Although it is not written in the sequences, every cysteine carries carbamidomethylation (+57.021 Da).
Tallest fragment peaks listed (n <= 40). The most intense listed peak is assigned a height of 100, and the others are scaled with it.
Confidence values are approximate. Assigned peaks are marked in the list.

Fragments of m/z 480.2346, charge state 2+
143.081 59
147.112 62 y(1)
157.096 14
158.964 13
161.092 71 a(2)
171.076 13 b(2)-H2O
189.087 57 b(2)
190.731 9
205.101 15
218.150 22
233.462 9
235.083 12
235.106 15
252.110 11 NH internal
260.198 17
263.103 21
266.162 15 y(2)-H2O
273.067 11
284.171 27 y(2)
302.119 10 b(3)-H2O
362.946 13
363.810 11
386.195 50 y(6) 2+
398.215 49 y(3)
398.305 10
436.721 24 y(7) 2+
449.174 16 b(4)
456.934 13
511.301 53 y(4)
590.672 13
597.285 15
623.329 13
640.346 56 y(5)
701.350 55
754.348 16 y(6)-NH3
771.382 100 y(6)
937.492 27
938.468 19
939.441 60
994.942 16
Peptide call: STMEINHK
Confidence: 99%
Other contenders: none found
Modified residues: none
Elemental formula: C39H66N12O14S
Calculated mass: 958.4542 Da
Explained intensity: 57%
Bonds covered: 7 of 7
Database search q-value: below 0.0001
Source protein: TerC family protein (B9G79_17140, A0A1Z3NDN4)
Residues: 101-108
Precursor neutral mass: 958.455 Da

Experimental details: Conditions of this sample: organism: Bdellovibrio bacteriovorus; material: cells; extract: whole cell extract; method: Q Exactive, HCD, 120 min gradient. Cleavage enzyme: trypsin. Which fragmentation method? HCD.